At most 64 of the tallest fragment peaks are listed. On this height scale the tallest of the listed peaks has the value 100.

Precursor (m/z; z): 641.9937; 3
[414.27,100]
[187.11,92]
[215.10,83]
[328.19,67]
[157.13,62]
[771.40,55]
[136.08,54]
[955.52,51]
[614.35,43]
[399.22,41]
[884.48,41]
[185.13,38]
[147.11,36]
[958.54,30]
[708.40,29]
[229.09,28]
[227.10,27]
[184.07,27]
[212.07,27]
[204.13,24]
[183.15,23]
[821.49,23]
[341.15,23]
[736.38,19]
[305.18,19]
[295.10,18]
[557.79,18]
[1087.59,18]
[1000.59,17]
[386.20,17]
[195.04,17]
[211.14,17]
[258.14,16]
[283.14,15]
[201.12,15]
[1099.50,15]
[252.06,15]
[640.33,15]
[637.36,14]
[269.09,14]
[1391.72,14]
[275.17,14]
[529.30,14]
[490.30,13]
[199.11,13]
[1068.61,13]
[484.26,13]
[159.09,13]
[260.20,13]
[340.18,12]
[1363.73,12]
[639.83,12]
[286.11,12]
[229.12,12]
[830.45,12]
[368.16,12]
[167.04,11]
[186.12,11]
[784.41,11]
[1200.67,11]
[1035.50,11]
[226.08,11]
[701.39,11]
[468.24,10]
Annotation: y1-17 at 187.11; imm. Y at 136.08; y8 at 958.54; y6 at 708.40; b2 at 229.09; b2-17 at 212.07; y1 at 204.13; y7 at 821.49; y2 at 305.18; y9 at 1087.59; y5 at 637.36; b3-17 at 269.09; y4 at 490.30; b3 at 286.11; GYF internal at 368.16; y1-18 at 186.12; y13^2+ at 784.41; y10 at 1200.67
Peptide call: NNGAGYFLEHLAFKGTK[Carbamidomethyl]
Estimated confidence: 65%
Not ruled out: NNGAGYFLEHLAFK[Carbamidomethyl]GTK - 10%; anything else - 25%
Positional isomers that this scan does not fully resolve.
Precursor neutral mass: 1922.959 Da

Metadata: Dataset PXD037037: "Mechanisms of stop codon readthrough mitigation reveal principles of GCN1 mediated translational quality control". Organisms in this study: Caenorhabditis elegans and Homo sapiens. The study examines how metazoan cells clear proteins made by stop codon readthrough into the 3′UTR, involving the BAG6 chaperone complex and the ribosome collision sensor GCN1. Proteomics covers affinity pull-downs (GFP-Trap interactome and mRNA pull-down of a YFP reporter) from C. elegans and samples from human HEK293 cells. Peptides were generated by digestion with trypsin. Spectra were acquired by HCD fragmentation; the instrument was Q Exactive HF.